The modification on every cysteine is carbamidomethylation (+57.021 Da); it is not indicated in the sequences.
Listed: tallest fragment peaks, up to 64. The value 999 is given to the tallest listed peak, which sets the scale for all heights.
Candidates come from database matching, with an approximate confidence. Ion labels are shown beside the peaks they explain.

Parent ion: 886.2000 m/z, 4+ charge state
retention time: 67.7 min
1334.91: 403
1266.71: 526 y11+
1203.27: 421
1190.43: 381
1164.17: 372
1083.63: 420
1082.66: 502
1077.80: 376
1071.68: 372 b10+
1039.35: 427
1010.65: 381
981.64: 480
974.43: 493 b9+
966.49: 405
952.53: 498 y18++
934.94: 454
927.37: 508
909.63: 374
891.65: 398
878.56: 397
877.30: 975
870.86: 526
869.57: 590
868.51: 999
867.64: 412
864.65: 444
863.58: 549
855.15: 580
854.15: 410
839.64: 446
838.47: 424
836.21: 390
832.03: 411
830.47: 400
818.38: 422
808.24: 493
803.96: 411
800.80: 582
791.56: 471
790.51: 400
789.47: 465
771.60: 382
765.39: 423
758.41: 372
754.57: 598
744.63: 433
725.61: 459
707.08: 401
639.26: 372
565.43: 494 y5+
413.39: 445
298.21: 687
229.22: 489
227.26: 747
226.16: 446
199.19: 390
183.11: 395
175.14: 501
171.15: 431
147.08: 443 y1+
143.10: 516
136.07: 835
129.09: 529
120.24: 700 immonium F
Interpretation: STPEAPEDFPQTPLKGPAVEALDSEQEIATFVK
Reliability: high
Calculated mass: 3540.7512 Da
Precursor mass error: +5.6 ppm
Backbone bonds with an ion: 6 of 32
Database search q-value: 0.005
Protein: Titin (TTN, Q8WZ42)
Position in protein: 3727-3759
Protein's organism: Homo sapiens
Observed mass: 3540.771 Da
Stretches of unproven order: S1-F9, Q11-K15, G16-L22, D23-I28, A29-V32

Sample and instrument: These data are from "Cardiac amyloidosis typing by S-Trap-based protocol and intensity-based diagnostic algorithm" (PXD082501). The sample derives from Homo sapiens. Sample details: material: endomyocardial biopsy, amyloid-rich microdissected area; clinical group: cardiac amyloidosis; extract: S-Trap tryptic digest. Enzyme: trypsin. Recorded with HCD fragmentation (instrument: Orbitrap Fusion). The fragment scans are low resolution (about ±0.5 m/z).